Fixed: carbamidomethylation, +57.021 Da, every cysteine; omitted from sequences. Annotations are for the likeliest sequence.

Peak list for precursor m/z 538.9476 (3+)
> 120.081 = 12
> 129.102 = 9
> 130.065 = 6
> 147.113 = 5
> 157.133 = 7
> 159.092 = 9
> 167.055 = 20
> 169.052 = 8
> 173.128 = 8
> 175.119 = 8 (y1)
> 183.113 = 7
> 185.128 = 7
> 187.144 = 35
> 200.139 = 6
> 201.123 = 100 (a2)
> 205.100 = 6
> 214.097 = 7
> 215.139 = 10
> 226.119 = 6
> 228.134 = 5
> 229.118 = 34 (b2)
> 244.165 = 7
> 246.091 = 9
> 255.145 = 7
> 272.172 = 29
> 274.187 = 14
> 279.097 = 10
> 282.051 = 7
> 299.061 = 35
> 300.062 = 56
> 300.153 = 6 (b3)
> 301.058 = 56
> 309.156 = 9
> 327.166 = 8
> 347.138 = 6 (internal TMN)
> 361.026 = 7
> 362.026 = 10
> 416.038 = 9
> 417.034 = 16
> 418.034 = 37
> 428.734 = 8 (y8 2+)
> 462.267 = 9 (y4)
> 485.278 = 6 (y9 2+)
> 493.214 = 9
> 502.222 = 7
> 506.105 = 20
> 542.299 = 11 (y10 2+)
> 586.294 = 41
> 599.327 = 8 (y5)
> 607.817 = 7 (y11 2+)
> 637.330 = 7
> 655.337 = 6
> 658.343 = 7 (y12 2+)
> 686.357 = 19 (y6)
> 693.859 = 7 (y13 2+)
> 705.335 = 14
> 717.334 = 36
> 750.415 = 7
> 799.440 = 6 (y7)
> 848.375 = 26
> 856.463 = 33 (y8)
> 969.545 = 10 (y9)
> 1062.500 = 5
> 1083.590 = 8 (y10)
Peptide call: DLATMNLGLSHSLSR (prob. 0.99)
Mods: none | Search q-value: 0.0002 | Protein match: Nucleolar protein 58 (A0A0F7SHJ1) | Taxon: Phaffia rhodozyma | Measured neutral mass: 1613.821 Da | Order taken from the database: D1-L2, S12-S14

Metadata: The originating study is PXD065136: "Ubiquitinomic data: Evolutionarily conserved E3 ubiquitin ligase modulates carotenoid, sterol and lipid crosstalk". The sample under study is from Phaffia rhodozyma. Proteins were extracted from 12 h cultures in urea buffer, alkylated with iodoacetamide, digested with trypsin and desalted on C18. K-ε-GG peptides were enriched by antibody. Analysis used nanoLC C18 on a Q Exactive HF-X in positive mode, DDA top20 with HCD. Sample conditions: strain: CBS 6938; genotype: wild type; material: cells; time: 12 h culture; extract: K-ε-GG ubiquitin remnant peptide enrichment. Digestion was done with trypsin. Instrument and fragmentation method: Q Exactive HF-X, HCD.